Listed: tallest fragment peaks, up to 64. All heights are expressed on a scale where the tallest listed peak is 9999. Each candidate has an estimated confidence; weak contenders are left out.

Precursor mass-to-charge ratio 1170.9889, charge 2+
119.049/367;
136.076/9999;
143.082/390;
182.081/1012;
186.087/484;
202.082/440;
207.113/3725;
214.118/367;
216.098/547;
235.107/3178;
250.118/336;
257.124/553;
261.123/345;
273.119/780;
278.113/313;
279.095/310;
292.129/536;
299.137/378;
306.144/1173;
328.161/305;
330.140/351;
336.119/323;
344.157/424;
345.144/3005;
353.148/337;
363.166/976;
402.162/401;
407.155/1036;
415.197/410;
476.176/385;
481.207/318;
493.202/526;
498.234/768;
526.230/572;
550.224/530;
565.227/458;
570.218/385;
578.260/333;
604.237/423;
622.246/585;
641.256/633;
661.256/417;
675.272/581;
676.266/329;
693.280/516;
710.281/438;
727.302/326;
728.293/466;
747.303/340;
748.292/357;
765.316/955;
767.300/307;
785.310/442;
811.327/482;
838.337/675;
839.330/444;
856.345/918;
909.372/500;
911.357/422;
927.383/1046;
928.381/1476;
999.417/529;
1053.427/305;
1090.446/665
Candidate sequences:
  AYAGYDSQAYSQNYSNAAAYY 0.99
Modifications: none | Calculated mass: 2339.9607 Da | Cleavages seen: 11 of 20 | Neutral mass: 2339.963 Da | Residues the ladder does not order: A1-Y2, S11-A19
Ions assigned:
imm Y	136.076
int. AA	143.082
y1	182.081
int. NA	186.087
int. SN	202.082
a2	207.113
int. AAA	214.118
int. SQ	216.098
b2	235.107
int. NY-CO	250.118
int. NAA	257.124
int. SNA	273.119
int. NY	278.113
int. YD	279.095
int. YAG	292.129
b3	306.144
int. NAAA	328.161
int. SQN	330.140
int. GYD	336.119
int. SNAA	344.157
y2	345.144
b4	363.166
int. DSQA	402.162
int. AGYD	407.155
int. YSQN	493.202
a5	498.234
b5	526.230
b6	641.256
b7-H2O	710.281
b7	728.293
b8-H2O	838.337
b8	856.345
b9-H2O	909.372
b9	927.383
b10	1090.446

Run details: Sample: Drosophila melanogaster. Proteins were subjected to digestion with trypsin. Instrument: Q Exactive, HCD.